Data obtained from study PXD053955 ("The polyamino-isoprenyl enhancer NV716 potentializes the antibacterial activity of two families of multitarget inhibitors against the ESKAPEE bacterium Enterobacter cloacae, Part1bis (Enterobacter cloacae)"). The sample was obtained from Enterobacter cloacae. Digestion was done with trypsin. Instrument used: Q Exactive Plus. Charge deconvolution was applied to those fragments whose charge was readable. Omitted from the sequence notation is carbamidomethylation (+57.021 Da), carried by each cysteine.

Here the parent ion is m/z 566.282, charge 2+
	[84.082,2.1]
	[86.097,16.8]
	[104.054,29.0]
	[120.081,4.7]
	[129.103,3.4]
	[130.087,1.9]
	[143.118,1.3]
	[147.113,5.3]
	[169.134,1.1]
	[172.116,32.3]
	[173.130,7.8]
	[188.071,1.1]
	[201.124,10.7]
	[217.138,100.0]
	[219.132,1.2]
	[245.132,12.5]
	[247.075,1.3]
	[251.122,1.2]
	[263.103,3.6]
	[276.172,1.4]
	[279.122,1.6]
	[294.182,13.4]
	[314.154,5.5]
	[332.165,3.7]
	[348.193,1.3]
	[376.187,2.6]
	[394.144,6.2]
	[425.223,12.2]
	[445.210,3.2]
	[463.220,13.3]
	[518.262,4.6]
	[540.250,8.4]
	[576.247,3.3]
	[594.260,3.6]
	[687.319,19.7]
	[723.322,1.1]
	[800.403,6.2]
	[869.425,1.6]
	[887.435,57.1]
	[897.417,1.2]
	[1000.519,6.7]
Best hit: MISIFDMFK
Match confidence: 99%
Other candidates: none found
Molecular formula: C53H82N10O13S2
Calculated monoisotopic mass: 1130.5504 Da
Explained intensity: 86%
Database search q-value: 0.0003
Measured neutral mass: 1130.549 Da
Stretches of unproven order: none
Peak identities:
	[84.082,2.1] = imm. K-NH3
	[86.097,16.8] = imm. L/I
	[104.054,29.0] = imm. M
	[120.081,4.7] = imm. F
	[129.103,3.4] = y1-H2O
	[130.087,1.9] = y1-NH3
	[143.118,1.3] = unknown
	[147.113,5.3] = y1
	[169.134,1.1] = unknown
	[172.116,32.3] = unknown
	[173.130,7.8] = internal IS-CO
	[188.071,1.1] = unknown
	[201.124,10.7] = internal IS
	[217.138,100.0] = a2
	[219.132,1.2] = unknown
	[245.132,12.5] = b2
	[247.075,1.3] = internal DM
	[251.122,1.2] = unknown
	[263.103,3.6] = internal FD
	[276.172,1.4] = y2-H2O
	[279.122,1.6] = unknown
	[294.182,13.4] = y2
	[314.154,5.5] = b3-H2O
	[332.165,3.7] = b3
	[348.193,1.3] = internal SIF
	[376.187,2.6] = internal IFD
	[394.144,6.2] = internal FDM
	[425.223,12.2] = y3
	[445.210,3.2] = unknown
	[463.220,13.3] = internal SIFD
	[518.262,4.6] = unknown
	[540.250,8.4] = y4
	[576.247,3.3] = unknown
	[594.260,3.6] = unknown
	[687.319,19.7] = y5
	[723.322,1.1] = unknown
	[800.403,6.2] = y6
	[869.425,1.6] = y7-H2O
	[887.435,57.1] = y7
	[897.417,1.2] = unknown
	[1000.519,6.7] = y8